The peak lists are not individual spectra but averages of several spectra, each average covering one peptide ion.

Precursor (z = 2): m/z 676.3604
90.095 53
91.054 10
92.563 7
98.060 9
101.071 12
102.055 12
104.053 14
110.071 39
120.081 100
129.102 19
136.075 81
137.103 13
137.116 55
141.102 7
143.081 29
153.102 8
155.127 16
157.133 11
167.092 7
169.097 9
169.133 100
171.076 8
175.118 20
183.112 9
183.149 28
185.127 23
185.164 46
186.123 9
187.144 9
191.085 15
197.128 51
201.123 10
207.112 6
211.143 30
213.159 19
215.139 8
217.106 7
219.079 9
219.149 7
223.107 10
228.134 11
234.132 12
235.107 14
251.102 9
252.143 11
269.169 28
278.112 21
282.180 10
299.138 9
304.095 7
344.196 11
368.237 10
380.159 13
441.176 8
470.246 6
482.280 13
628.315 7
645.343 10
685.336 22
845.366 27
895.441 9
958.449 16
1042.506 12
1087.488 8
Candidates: {"IPVFSYYNVNK[+8.0142]": "99%"}
Mods: a heavy SILAC label on K11 | Chemical formula: C59[13C]6H94N12[15N]2O17 | Theoretical neutral mass: 1350.7063 Da | Bonds covered: 8 of 10 | Source protein: Colicin I receptor (cirA, P17315) | Protein positions: 515-525 | Organism: Escherichia coli
Marked peaks:
120.081: imm. F
136.075: imm. Y
137.116: y1-H2O
211.143: b2
269.169: y2
183.149: a2
155.127: y1
482.280: y4
1042.506: y8
252.143: y2-NH3
344.196: int(PVF)
368.237: y3
645.343: y5
895.441: y7
441.176: int(YYN)
628.315: y5-NH3

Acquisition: The sample is from Escherichia coli. The experiment used HCD for fragmentation.